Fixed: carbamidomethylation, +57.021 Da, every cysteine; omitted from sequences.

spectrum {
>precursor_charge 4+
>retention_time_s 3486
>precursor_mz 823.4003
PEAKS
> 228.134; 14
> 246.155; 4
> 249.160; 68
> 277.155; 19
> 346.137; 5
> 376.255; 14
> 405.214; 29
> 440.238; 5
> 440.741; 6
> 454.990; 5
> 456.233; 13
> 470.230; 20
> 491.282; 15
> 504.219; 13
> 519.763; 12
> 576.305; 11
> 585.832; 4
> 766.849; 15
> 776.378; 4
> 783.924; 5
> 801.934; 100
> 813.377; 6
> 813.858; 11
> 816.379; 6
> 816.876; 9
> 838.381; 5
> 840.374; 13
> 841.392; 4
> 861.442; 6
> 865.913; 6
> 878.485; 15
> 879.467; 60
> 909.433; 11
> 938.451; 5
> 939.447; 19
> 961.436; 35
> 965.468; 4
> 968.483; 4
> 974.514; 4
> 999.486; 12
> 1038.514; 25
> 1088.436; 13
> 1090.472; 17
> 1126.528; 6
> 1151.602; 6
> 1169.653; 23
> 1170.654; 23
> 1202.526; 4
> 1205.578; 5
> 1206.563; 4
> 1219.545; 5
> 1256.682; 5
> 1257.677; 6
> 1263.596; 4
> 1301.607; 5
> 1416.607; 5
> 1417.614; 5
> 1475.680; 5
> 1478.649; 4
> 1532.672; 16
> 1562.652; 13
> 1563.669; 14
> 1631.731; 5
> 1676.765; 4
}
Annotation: none made
Interpretation: no peptide assigned

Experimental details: The sample under study is from Homo sapiens. Sample conditions: material: aortic valve leaflet; extract: 4 M guanidine hydrochloride extract (core matrisome), deglycosylated. For digestion, trypsin was used. Note that the data were acquired on Q Exactive HF with HCD fragmentation.